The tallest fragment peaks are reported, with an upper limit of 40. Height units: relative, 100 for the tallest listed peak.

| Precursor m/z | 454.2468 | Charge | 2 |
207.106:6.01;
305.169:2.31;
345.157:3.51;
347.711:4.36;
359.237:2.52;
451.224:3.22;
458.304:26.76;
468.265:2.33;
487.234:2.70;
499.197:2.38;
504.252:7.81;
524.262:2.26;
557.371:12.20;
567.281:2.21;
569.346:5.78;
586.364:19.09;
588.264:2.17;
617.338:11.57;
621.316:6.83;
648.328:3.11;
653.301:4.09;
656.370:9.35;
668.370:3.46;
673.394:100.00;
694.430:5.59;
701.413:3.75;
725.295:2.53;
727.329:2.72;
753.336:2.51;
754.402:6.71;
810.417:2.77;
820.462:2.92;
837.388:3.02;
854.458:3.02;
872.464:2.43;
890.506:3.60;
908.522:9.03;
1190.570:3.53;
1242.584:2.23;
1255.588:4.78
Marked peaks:
359.237	y3
458.304	y4
586.364	y5
673.394	y6
820.462	y7
656.370	y6-NH3
Leading candidate: SFSQVLAR (confidence 0.99)
Modified residues: none | Calculated mass: 906.4923 Da | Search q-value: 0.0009 | From protein: NIPSNAP domain-containing protein (PDIGIT_LOCUS9919, A0A9W4XM99) | Neutral mass: 906.479 Da | Order not fixed by the main ion series: L6-R8

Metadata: The sample originates from Periconia digitata. Sample conditions: strain: Y3 (CNCM I-4278); material: mycelium. The digest was prepared with trypsin. Which instrument? timsTOF Pro.